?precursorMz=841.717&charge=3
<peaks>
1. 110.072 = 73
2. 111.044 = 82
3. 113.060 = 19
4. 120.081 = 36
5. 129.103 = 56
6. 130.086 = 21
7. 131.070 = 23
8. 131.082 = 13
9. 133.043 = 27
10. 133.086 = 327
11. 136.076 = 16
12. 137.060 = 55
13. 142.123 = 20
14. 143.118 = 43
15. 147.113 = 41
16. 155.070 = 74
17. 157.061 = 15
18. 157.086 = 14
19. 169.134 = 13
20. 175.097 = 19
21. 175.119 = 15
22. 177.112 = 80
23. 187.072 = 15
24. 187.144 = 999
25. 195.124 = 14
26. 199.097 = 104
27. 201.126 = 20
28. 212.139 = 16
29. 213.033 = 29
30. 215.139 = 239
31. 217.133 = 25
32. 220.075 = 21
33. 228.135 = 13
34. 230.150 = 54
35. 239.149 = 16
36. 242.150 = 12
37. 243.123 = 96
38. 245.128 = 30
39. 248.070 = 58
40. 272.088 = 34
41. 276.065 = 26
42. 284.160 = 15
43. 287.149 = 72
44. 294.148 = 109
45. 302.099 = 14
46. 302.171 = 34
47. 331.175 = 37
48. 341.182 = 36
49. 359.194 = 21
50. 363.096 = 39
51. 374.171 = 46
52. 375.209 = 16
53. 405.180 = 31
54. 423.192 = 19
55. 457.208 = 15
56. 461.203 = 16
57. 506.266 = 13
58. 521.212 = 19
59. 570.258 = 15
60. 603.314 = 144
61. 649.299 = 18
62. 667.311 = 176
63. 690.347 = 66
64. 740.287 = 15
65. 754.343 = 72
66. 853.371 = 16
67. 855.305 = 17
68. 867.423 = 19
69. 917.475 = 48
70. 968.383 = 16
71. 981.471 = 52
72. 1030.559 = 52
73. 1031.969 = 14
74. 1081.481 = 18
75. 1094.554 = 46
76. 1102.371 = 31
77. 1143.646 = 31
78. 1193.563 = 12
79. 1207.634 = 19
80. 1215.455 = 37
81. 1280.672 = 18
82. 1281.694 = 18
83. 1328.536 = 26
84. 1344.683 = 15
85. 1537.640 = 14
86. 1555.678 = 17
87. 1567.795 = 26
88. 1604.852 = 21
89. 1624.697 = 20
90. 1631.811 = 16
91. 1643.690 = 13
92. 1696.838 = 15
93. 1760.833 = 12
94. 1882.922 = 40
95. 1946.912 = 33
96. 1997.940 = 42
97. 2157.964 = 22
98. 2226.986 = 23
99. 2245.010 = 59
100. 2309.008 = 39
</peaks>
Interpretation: TLSC(+57.02)DGEEASEHLLNLSPFEM(+15.99)K
Confidence: 99%
Could also be: none
PTMs: carbamidomethylation on C4 and oxidation on M21
Monoisotopic mass: 2522.1305 Da
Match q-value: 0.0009
Order taken from the database: T1-L2, C4-D5, G6-E7, A9-E11
Marked peaks: [(147.113, "y1"), (294.148, "y2"), (423.192, "y3"), (570.258, "y4"), (667.311, "y5"), (754.343, "y6"), (867.423, "y7"), (981.471, "y8"), (1094.554, "y9"), (1207.634, "y10"), (1344.683, "y11"), (1631.811, "y14"), (1760.833, "y15"), (1946.912, "y17"), (2309.008, "y20"), (215.139, "b2"), (302.171, "b3"), (129.103, "y1-H2O"), (130.086, "y1-NH3"), (230.150, "y2-CH4SO"), (359.194, "y3-CH4SO"), (405.180, "y3-H2O"), (603.314, "y5-CH4SO"), (649.299, "y5-H2O"), (690.347, "y6-CH4SO"), (917.475, "y8-CH4SO"), (1030.559, "y9-CH4SO"), (1143.646, "y10-CH4SO"), (1882.922, "y17-CH4SO"), (1997.940, "y18-CH4SO"), (2157.964, "y19-CH4SO"), (2245.010, "y20-CH4SO"), (284.160, "b3-H2O"), (187.144, "a2"), (187.072, "GE internal"), (217.133, "PF-CO internal"), (220.075, "SC(+57.02)-CO internal"), (228.135, "LN internal"), (245.128, "PF internal"), (248.070, "SC(+57.02) internal"), (276.065, "C(+57.02)D internal"), (302.099, "DGE internal"), (363.096, "SC(+57.02)D internal"), (374.171, "PFE internal"), (461.203, "SPFE internal"), (110.072, "imm(H)"), (120.081, "imm(F)"), (133.043, "imm(C(cam))")]

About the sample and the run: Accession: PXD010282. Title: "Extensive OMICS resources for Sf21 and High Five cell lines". Species listed for the study: Spodoptera frugiperda and Trichoplusia ni. Sample conditions: strain: Sf21; material: cells; extract: tryptic peptides, high pH reversed-phase prefractionated; method: MaxQuant Andromeda peak list, HCD FTMS. Protease: trypsin. Multiply charged fragments may be listed at their singly charged m/z, since the data were charge-deconvoluted.